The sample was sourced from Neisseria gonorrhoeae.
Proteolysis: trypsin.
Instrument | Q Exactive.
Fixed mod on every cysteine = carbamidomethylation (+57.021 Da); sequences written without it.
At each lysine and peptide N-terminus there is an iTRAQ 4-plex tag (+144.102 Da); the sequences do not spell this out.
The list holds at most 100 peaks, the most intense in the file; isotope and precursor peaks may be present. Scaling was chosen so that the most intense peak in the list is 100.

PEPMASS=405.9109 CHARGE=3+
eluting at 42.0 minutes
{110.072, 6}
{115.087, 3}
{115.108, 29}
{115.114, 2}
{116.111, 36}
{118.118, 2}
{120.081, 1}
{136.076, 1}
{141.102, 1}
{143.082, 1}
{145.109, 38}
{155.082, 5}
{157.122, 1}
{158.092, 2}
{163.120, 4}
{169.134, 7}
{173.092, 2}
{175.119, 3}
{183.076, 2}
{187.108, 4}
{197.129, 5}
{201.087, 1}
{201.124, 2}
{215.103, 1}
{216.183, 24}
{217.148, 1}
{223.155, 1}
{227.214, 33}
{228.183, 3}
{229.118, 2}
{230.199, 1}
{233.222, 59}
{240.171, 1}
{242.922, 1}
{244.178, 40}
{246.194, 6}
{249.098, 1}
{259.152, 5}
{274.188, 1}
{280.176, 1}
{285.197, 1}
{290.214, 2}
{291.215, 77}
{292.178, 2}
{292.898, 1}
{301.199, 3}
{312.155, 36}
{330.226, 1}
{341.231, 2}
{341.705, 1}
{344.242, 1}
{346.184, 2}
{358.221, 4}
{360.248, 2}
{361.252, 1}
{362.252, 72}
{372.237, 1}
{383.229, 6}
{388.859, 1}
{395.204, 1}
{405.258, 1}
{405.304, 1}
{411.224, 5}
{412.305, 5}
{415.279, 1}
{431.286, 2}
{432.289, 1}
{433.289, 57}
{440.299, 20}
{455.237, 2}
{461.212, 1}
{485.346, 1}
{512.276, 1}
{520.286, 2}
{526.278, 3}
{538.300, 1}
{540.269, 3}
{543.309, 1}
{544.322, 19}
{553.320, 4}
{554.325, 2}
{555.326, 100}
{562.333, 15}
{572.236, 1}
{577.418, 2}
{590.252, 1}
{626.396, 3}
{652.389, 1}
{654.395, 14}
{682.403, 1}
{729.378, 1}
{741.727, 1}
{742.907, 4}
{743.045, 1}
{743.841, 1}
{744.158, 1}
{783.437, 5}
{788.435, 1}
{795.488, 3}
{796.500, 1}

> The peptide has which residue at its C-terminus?
K = lysine.

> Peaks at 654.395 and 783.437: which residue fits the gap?
The two peaks differ by 129.042; this matches glutamate (E), residue mass 129.043.

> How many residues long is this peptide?
Its length is 9 residues.

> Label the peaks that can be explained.
ion	m/z
y1	291.215
y2	362.252
y3	433.289
y3²⁺	217.148
y4	562.333
b1	244.178
b2	341.231
b3	440.299
b4	555.326
b5	654.395
b6	783.437
y1-NH3	274.188
y2-H2O	344.242
y3-H2O	415.279
y4-H2O	544.322
a1	216.183
a3	412.305
a5	626.396
int. AA-CO	115.087
int. AA	143.082
int. PV-CO	169.134
int. EA-CO	173.092
int. EA-H2O	183.076
int. VD-CO	187.108
int. PV	197.129
int. EA	201.087
int. VE-CO	201.124
int. VD	215.103
int. VE	229.118
int. PVD	312.155
int. PVDV	411.224
int. PVDVE	540.269
intact tag	145.109
tag reporter	115.108
tag reporter	115.114
tag reporter	116.111

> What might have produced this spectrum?
VPVDVEAAK (confidence 99%)

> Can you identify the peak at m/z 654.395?
The ion observed at m/z 654.395 is b5. It represents the first 5 residues (VPVDV), charge 1+.